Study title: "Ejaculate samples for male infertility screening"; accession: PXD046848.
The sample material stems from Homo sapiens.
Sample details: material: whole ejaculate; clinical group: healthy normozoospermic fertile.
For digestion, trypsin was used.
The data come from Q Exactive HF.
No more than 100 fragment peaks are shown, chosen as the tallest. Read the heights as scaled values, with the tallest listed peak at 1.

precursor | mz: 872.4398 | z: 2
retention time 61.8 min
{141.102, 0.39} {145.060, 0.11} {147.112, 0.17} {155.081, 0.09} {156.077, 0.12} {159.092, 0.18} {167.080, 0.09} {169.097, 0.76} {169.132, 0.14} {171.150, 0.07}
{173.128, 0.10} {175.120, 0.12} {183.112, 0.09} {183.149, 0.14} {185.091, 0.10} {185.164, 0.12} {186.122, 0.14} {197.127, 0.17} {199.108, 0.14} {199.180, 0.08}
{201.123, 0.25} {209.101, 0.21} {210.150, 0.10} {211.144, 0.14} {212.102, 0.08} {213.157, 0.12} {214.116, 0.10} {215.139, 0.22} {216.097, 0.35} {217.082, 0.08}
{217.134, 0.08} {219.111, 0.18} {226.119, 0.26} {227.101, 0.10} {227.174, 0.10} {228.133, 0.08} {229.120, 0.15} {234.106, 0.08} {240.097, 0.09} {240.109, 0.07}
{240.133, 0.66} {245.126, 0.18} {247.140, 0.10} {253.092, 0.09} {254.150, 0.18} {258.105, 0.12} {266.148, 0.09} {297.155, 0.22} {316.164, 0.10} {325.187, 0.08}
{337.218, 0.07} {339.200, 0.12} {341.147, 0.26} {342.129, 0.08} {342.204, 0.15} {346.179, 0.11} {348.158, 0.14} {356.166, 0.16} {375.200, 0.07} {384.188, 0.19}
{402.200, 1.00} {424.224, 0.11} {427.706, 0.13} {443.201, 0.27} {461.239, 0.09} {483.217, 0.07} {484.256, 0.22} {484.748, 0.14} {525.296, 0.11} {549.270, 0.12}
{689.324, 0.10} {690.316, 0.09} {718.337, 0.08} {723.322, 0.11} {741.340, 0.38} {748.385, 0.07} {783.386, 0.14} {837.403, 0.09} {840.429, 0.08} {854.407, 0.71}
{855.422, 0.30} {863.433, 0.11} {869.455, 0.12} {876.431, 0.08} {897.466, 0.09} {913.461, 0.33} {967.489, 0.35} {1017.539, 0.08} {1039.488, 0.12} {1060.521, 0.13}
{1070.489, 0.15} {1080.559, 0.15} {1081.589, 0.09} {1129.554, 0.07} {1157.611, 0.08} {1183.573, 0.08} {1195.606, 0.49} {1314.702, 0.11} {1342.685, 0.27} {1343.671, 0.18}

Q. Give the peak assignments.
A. 145.060 is y2-H2O | 209.101 is b2 | 216.097 is y3-H2O | 234.106 is y3 | 240.133 is PAA internal | 297.155 is PAAG internal | 316.164 is FPA internal | 356.166 is b3 | 384.188 is y5-H2O | 402.200 is y5 | 427.706 is b8++ | 443.201 is b4 | 484.256 is b9++ | 525.296 is PSNII internal | 549.270 is y6 | 723.322 is b7-H2O | 741.340 is b7 | 837.403 is b8-NH3 | 854.407 is b8 | 863.433 is precursor-H2O++ | 967.489 is b9 | 1080.559 is b10 | 1195.606 is b11 | 1342.685 is b12

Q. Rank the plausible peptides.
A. AHFSPSNIILDFPAAGS (secure)